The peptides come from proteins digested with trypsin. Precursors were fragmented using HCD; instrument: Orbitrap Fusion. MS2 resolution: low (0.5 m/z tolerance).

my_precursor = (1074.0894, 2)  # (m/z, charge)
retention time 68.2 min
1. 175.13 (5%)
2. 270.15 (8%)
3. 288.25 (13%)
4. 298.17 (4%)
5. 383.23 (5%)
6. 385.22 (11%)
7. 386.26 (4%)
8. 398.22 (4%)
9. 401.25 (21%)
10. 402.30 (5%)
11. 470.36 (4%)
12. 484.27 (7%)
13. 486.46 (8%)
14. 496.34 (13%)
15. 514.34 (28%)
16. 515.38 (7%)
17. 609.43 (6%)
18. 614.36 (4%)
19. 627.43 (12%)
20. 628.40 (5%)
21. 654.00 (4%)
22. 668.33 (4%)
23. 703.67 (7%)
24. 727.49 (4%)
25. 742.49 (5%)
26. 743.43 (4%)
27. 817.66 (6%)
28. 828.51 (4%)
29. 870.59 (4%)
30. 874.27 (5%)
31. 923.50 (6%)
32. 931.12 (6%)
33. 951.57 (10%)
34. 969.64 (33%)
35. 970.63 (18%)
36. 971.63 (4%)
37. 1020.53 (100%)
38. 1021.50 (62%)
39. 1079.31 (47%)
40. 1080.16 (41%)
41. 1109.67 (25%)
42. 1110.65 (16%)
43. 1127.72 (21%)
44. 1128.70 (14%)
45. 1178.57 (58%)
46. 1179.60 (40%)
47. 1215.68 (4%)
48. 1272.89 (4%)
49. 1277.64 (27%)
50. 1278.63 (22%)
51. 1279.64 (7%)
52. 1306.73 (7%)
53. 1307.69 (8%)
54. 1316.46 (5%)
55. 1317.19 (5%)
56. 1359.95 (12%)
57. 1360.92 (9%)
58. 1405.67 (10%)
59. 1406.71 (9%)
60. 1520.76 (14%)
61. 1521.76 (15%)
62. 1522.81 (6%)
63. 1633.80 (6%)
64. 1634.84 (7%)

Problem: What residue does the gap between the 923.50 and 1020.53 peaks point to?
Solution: The interval measures 97.03 and matches proline (P), residue mass 97.05.

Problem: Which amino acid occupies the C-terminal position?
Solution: The residue is arginine (R).

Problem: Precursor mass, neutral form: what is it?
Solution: 2146.164 Da, obtained as 2 × (m/z − 1.00728).

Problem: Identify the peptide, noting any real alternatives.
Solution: SSILLIDKVSAPPSAASTFSR
Conf.: firm, 99%

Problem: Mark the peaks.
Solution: 270.15 is b3-H2O | 288.25 is b3 | 383.23 is b4-H2O | 401.25 is b4 | 402.30 is b4 isotope | 486.46 is a5 | 496.34 is b5-H2O | 514.34 is b5 | 515.38 is b5 isotope | 609.43 is b6-H2O | 627.43 is b6 | 628.40 is b6 isotope | 668.33 is y6 | 742.49 is b7 | 817.66 is y16++ | 870.59 is b8 | 923.50 is y9 | 951.57 is b9-H2O | 969.64 is b9 | 970.63 is b9 isotope | 1020.53 is y10 | 1021.50 is y10 isotope | 1109.67 is b11-H2O | 1127.72 is b11 | 1128.70 is b11 isotope | 1178.57 is y12 | 1179.60 is y12 isotope | 1277.64 is y13 | 1278.63 is y13 isotope | 1405.67 is y14 | 1406.71 is y14 isotope | 1520.76 is y15 | 1521.76 is y15 isotope | 1633.80 is y16 | 1634.84 is y16 isotope

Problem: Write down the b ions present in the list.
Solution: b3, b4, b5, b6, b7, b8, b9 and b11.

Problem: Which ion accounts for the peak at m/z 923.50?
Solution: m/z 923.50 = y9; the last 9 residues (PSAASTFSR), charge 1+.

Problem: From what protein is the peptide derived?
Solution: Synaptopodin (Synpo, Q8CC35), residues 384 to 404.